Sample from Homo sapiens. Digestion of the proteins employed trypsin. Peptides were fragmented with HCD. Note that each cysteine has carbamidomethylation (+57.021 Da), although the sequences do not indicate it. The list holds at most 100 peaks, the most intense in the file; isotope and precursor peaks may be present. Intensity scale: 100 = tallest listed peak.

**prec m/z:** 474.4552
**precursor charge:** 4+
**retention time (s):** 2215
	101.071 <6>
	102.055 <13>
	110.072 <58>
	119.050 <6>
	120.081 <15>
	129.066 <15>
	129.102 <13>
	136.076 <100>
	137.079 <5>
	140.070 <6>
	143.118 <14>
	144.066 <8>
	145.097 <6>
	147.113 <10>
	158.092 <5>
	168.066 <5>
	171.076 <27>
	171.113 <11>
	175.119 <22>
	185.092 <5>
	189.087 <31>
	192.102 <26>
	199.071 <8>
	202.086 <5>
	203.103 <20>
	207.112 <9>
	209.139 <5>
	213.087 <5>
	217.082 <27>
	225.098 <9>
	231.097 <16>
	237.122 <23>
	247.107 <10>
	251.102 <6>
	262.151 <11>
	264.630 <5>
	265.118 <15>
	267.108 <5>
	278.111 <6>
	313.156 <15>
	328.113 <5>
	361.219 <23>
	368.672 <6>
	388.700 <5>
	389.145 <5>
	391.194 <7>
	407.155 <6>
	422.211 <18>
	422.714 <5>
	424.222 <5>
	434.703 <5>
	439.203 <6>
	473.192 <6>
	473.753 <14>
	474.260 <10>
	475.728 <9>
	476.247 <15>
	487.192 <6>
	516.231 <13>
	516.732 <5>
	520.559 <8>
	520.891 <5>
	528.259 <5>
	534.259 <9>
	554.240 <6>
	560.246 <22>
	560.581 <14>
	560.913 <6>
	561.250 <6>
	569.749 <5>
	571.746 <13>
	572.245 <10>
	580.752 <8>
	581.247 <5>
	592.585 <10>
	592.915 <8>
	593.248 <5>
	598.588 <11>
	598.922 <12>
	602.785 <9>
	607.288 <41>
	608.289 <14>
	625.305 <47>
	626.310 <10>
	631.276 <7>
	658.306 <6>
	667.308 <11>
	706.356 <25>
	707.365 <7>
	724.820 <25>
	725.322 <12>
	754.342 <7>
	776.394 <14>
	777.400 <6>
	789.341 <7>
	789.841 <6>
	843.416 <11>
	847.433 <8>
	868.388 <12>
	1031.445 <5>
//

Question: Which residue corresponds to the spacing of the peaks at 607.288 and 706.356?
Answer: It works out to 99.068, which fits valine (V) (residue mass 99.068).

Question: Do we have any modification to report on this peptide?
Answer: Negative.

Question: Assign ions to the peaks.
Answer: y1 +R at 175.119, y3 +SV at 361.219, y4 +D at 476.247, y5 +M at 607.288, y6 +V at 706.356, y7 +H at 843.416, y7²⁺ at 422.211, y9²⁺ +SH at 534.259, y10²⁺ +H at 602.785, y11²⁺ +E at 667.308, y12²⁺ +D at 724.820, y13²⁺ +E at 789.341, y14³⁺ +T at 560.246, y15³⁺ +D at 598.588, b2 +TD at 217.082, y1-NH3 at 158.092, y11-H2O²⁺ at 658.306, b2-H2O at 199.071, a2 at 189.087, imm(E) at 102.055, imm(H) at 110.072, y7²⁺+i at 422.714, y14³⁺+i at 560.581, y14³⁺+2i at 560.913, y14³⁺+3i at 561.250, y15³⁺+i at 598.922, y5+i at 608.289, y6+i at 707.365, y12²⁺+i at 725.322, y13²⁺+i at 789.841

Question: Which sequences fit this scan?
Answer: TDTEDEHSHHVMDSVR
Probability correct: 0.99

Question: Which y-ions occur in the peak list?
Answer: y1, y3, y4, y5, y6, y7, y9, y10, y11, y12, y13, y14 and y15.

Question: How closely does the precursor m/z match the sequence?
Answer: The m/z should be 474.4551 in theory, so the error is +0.3 ppm.

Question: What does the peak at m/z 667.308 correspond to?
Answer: The signal at m/z 667.308 is annotated y11²⁺: the last 11 residues (EHSHHVMDSVR), charge 2+.

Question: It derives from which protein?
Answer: Tetratricopeptide repeat protein 5 (TTC5, Q8N0Z6), residues 151 to 166.